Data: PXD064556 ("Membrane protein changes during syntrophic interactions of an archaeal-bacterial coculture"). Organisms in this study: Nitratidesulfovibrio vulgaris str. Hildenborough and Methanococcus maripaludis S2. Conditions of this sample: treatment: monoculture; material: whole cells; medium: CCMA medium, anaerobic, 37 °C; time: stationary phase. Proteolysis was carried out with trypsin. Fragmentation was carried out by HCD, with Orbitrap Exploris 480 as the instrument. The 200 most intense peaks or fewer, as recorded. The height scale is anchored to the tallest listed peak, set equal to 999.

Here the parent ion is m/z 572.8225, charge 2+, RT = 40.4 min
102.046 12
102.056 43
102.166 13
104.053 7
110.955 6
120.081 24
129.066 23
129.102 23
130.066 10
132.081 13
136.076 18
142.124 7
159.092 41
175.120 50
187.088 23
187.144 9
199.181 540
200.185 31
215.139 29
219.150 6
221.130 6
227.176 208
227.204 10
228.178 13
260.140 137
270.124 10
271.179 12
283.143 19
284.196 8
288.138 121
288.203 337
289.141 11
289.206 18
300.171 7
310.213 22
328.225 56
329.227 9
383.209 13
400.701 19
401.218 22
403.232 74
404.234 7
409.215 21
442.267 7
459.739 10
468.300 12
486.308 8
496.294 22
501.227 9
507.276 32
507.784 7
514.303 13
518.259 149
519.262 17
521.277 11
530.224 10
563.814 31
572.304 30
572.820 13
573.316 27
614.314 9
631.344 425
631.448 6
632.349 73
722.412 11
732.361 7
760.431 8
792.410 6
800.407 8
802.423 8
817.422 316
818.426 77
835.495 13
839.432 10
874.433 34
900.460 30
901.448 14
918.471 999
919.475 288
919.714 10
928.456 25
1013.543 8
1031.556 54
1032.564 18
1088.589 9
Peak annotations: 918.47 y7, 199.18 a2, 631.34 y5, 288.20 y2, 817.42 y6, 919.48 y7 M+1, 227.18 b2, 518.26 y4, 260.14 int. TW-CO, 288.14 int. TW, 818.43 y6 M+1, 403.23 y3, 632.35 y5 M+1, 328.23 b3, 1031.56 y8, 175.12 y1, 159.09 immonium W, 507.28 y8-H2O++, 200.19 a2 M+1, 563.81 p-H2O++, 900.46 y7-H2O, 215.14 int. IT, 310.21 b3-H2O, 401.22 int. ITW, 496.29 b4-H2O, 409.22 y6++, 400.70 y6-NH3++, 289.21 y2 M+1, 1032.56 y8 M+1, 519.26 y4 M+1, 901.45 y7-NH3, 228.18 b2 M+1, 572.82 p++, 383.21 int. ITW-H2O, 514.30 b4, 271.18 y2-NH3, 289.14 int. TW M+1, 839.43 b7-H2O, 459.74 y7++, 270.12 int. TW-H2O, 530.22 int. WLDD, 501.23 y4-NH3, 329.23 b3 M+1, 614.31 y5-NH3, 187.14 int. IT-CO, 1013.54 y8-H2O, 486.31 a4, 300.17 int. WL, 404.23 y3 M+1
Interpretation: LITWLDDLR - 99%
PTMs: none
Elemental formula: C53H85N13O15
Precursor error: +1.4 ppm
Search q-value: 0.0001
Measured neutral mass: 1143.630 Da
Order taken from the database: none